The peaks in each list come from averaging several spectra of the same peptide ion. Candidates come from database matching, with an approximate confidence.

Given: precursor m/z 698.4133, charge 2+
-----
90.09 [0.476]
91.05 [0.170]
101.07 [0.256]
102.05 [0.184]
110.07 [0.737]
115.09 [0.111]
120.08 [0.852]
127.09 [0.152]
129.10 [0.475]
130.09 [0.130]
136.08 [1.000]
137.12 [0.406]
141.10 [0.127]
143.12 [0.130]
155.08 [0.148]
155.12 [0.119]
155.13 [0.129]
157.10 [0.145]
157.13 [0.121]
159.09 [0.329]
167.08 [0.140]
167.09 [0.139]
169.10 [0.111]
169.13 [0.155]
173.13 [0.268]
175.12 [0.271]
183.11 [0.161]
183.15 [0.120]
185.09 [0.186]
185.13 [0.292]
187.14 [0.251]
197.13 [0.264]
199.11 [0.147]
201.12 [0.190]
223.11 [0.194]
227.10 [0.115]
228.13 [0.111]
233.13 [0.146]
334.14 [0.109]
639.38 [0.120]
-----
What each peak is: y1 = 185.13; y6 = 639.38; b2-H2O = 185.09; immonium Q = 101.07
Hits:
1. TTLTLQVIAAAQR[+10.0083] [0.60]

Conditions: The sample was sourced from Escherichia coli. Peptide fragmentation: HCD.